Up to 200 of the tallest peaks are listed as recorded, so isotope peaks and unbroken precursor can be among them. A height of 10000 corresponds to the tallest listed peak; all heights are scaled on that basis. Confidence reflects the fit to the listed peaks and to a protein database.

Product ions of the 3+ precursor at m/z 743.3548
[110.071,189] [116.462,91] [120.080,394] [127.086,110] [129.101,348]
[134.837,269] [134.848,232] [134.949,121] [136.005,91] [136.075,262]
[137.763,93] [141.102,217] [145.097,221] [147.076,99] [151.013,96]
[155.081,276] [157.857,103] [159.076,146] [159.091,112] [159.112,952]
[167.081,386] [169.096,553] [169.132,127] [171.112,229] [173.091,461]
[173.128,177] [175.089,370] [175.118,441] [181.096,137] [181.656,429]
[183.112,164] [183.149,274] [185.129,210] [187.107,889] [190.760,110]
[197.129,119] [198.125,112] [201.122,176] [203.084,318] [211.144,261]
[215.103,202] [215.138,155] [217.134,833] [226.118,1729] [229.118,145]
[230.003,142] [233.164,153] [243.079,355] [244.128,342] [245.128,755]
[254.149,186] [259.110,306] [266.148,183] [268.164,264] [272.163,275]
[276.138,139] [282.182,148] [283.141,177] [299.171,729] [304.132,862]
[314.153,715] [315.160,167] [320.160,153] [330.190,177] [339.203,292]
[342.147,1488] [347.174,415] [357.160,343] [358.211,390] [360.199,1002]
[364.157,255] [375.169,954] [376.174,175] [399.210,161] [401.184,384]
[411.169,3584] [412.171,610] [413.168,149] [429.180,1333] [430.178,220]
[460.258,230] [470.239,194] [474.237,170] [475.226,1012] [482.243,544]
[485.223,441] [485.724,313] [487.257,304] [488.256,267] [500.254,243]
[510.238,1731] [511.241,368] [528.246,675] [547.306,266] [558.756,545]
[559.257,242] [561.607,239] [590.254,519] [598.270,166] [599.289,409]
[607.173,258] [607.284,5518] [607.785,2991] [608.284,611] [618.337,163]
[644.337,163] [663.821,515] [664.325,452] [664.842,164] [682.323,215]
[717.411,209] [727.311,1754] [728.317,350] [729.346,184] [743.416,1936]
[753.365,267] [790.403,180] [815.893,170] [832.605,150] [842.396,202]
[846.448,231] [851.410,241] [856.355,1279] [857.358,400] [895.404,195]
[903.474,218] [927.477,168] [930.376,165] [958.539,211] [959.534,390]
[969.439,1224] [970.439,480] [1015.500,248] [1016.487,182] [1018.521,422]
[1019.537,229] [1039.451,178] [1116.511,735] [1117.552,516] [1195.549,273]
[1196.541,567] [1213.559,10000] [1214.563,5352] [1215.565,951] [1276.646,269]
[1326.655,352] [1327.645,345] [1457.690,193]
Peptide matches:
1) (-17.03)-QMVSVATAMIPFLEHDDANR 99%
Mods: cyclisation to pyroglutamate on the N-terminus
Elemental formula: C96H150N26O31S2
Precursor error: +1.1 ppm
Matched intensity: 78%
Cleavages seen: 16 of 19
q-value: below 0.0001
Protein match: DNA-directed RNA polymerase subunit beta (rpoB, P9WGY9)
Position in protein: 585-604
Taxon: Mycobacterium tuberculosis
Observed mass: 2227.043 Da
Explained peaks: y1 +R = 175.118, y3 +AN = 360.199, y4 +D = 475.226, y5 +D = 590.254, y6 +H = 727.311, y6 2+ = 364.157, y7 +E = 856.355, y8 +L = 969.439, y8 2+ = 485.223, y9 +F = 1116.511, y9 2+ = 558.756, y10 +P = 1213.559, y10 2+ = 607.284, y11 +I = 1326.655, y11 2+ = 663.821, y12 +M = 1457.690, y12 2+ = 729.346, b2 +(-17.03)-QM = 243.079, b3 +V = 342.147, b4 +S = 429.180, b5 +V = 528.246, b6 +A = 599.289, b10 = 1015.500, y10-H2O = 1195.549, y10-NH3 = 1196.541, y10-H2O 2+ = 598.270, y15-NH3 2+ = 842.396, b4-H2O = 411.169, b5-H2O = 510.238, b7-H2O = 682.323, b8-H2O = 753.365, a3 = 314.153, a4 = 401.184, a5 = 500.254, AT-CO internal = 145.097, AT-H2O internal = 155.081, VS-CO internal = 159.112, VS-H2O internal = 169.096, VA internal = 171.112, AT internal = 173.091, AM-CO internal = 175.089, IP-CO internal = 183.149, VS internal = 187.107, AM internal = 203.084, IP internal = 211.144, PF-CO internal = 217.134, ATA-H2O internal = 226.118, ATA internal = 244.128, PF internal = 245.128, VAT-H2O internal = 254.149, VAT internal = 272.163, TAM internal = 304.132, IPF internal = 358.211, ATAM internal = 375.169, PFLE internal = 487.257, imm H = 110.071, imm F = 120.080, ATAM internal 13C = 376.174, b4-H2O 13C = 412.171, y8 2+ 13C = 485.724, b5-H2O 13C = 511.241, y9 2+ 13C = 559.257, y10 2+ 13C = 607.785, y10 2+ 13C2 = 608.284, y11 2+ 13C = 664.325, y6 13C = 728.317, y7 13C = 857.358, y8 13C = 970.439, y10 13C = 1214.563, y10 13C2 = 1215.565

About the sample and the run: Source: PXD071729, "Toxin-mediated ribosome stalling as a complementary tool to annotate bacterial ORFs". Taxon: Mycobacterium tuberculosis H37Rv. The digesting enzyme was trypsin. Measurements were performed with Orbitrap Eclipse as the instrument.